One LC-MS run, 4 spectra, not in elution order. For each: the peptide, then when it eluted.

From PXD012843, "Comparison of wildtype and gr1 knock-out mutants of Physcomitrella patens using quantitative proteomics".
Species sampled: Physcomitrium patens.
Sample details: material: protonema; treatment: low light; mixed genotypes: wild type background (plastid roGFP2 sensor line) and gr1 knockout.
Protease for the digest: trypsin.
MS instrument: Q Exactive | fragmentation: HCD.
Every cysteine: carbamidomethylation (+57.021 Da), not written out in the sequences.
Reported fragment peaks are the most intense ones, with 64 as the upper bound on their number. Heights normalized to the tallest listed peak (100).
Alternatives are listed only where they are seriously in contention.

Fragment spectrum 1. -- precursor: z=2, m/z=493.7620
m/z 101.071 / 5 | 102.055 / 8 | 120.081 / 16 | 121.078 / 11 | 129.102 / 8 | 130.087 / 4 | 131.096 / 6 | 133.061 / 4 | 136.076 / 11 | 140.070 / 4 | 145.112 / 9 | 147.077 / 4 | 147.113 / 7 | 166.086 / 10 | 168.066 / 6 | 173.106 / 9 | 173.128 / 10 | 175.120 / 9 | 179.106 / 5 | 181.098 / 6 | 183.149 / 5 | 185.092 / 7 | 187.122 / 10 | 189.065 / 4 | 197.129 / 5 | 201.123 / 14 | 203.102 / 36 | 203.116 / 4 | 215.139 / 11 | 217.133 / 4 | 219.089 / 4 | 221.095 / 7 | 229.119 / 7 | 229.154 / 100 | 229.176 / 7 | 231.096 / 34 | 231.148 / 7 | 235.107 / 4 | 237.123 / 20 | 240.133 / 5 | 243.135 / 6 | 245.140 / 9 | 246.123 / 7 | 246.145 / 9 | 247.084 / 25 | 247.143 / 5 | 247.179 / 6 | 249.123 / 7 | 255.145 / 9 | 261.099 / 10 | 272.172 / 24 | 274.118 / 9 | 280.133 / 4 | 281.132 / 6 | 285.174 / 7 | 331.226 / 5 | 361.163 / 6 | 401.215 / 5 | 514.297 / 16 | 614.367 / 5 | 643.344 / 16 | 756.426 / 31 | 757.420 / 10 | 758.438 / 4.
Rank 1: TELELEPR
Chance of being right: 0.99
Alternative assignments: none close
Matched peaks:
203.10  a2+
231.10  b2+
756.43  y6+
272.17  y2+
643.34  y5+
514.30  y4+
175.12  y1+
255.15  y2-NH3+
102.06  immonium E
401.22  y3+
Eluted at 87.2 min

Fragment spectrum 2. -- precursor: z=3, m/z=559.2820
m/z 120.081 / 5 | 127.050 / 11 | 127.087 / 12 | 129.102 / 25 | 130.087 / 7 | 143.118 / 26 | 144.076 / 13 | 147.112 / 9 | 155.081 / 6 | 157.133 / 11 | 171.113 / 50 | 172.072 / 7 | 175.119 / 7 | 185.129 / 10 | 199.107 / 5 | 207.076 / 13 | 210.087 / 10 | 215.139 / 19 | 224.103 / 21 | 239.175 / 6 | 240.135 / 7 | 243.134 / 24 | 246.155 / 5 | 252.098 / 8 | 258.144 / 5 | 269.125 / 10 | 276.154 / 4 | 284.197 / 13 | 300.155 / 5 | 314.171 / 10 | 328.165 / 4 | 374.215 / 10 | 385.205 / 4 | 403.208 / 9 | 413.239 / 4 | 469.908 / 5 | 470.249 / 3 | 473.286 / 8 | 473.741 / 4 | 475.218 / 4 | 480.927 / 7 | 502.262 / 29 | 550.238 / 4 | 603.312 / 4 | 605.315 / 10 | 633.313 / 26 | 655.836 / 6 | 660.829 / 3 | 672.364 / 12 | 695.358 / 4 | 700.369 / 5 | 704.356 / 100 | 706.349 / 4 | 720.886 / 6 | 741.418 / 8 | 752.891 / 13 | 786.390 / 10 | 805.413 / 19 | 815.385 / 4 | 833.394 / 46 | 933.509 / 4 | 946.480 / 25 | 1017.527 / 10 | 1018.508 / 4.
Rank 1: NGPPTFEKPAM(ox)TIEK
Chance of being right: 0.99
Alternative assignments: none close
Matched peaks:
704.36  y12++
502.26  y13+++
129.10  y1-H2O+
805.41  y7+
144.08  a2+
752.89  y13++
672.36  y12-CH4SO++
605.32  y10++
269.13  b3+
147.11  y1+
403.21  y7++
252.10  b3-NH3+
741.42  y7-CH4SO+
172.07  b2+
130.09  y1-NH3+
655.84  y11++
720.89  y13-CH4SO++
258.14  y2-H2O+
120.08  immonium F
469.91  y12+++
700.37  int. PPTFEK
276.15  y2+
695.36  y12-H2O++
933.51  y8+
603.31  int. PTFEK
475.22  int. PTFE
Likely co-fragmented peptide: VALEACVQAR/2 at m/z 558.80, with b2+ 171.11, y1+ 175.12, y2+ 246.16, b3+ 284.20, y3+ 374.22, b4+ 413.24, y4+ 473.29, y5+ 633.31, y7+ 833.39, y8+ 946.48
Eluted at 80.8 min

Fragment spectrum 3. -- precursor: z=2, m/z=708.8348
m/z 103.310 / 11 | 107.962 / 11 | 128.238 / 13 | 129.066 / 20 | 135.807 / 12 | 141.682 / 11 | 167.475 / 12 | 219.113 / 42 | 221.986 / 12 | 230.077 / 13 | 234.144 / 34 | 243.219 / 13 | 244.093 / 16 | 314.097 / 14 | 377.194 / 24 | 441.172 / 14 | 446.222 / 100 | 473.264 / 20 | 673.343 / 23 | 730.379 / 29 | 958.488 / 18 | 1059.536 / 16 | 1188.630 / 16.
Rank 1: GADNTDLGNLPDSK
Chance of being right: 0.99
Alternative assignments: none close
Matched peaks:
446.22  y4+
234.14  y2+
730.38  y7+
673.34  y6+
129.07  b2+
958.49  y9+
1059.54  y10+
244.09  b3+
441.17  b5-H2O+
230.08  int. DN
Eluted at 88.0 min

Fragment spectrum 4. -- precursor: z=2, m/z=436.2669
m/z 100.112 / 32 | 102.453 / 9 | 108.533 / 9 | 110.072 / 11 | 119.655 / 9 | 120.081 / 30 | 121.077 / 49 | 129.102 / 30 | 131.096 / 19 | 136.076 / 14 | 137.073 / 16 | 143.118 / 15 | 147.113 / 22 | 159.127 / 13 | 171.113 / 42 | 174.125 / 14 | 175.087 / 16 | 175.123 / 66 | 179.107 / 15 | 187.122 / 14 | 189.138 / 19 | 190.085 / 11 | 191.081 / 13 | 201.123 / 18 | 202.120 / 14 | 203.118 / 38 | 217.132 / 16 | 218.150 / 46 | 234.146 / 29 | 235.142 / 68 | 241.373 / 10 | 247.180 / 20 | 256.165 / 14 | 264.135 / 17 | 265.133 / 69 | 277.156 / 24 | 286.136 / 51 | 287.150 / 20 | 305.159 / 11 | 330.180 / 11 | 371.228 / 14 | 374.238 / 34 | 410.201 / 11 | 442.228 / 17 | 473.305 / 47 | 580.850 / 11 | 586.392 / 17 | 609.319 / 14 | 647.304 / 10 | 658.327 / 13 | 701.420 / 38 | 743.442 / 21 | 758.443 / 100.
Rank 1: LGDIVGVAK
Chance of being right: 0.99
Alternative assignments: none close
Matched peaks:
758.44  y8+
286.14  b3+
473.31  y5+
218.15  y2+
171.11  b2+
701.42  y7+
374.24  y4+
129.10  y1-H2O+
147.11  y1+
201.12  y2-NH3+
586.39  y6+
179.11  y4-NH3++
143.12  a2+
256.17  int. VGV
Eluted at 89.3 min